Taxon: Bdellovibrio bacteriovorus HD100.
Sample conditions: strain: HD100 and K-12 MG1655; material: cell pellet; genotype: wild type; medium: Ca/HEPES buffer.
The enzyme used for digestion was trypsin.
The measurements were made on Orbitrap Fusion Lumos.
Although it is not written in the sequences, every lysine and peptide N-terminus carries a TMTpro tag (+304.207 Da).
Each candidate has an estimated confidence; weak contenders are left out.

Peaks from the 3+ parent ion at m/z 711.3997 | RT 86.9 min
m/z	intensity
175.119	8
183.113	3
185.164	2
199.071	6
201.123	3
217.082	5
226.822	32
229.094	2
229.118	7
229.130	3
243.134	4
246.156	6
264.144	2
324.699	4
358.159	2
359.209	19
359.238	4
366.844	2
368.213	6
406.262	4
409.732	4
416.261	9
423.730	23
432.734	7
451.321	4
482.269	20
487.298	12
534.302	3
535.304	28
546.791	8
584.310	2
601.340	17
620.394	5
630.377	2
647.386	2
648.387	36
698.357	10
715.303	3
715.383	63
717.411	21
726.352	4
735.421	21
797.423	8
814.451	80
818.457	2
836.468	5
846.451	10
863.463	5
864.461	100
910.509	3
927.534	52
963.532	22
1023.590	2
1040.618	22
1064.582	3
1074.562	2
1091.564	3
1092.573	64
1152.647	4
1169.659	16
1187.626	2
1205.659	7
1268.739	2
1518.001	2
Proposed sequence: TEISEVEILVNNAGLAR
Chance of being right: 99%
PTMs: only the fixed ones | Formula: C86[13C]7H159N23[15N]2O31 | Theoretical neutral mass: 2131.1809 Da | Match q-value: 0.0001 | Observed mass: 2131.177 Da | Order not fixed by the main ion series: none
Annotated peaks:
175.119,y1
183.113,int IS-H2O
199.071,int SE-H2O
201.123,int IS
217.082,int SE
229.094,int NN
229.118,int EV
229.130,y2-NH3
243.134,int EI
246.156,y2
358.159,int EVE
359.238,y3
406.262,b1
416.261,y4
487.298,y5
535.304,b2
584.310,y6-NH3
601.340,y6
620.394,a3
630.377,b3-H2O
648.387,b3
698.357,y7-NH3
715.383,y7
717.411,b4-H2O
735.421,b4
797.423,y8-NH3
814.451,y8
836.468,a5
846.451,b5-H2O
864.461,b5
910.509,y9-NH3
927.534,y9
963.532,b6
1023.590,y10-NH3
1040.618,y10
1064.582,a7
1074.562,b7-H2O
1092.573,b7
1169.659,y11
1205.659,b8
1268.739,y12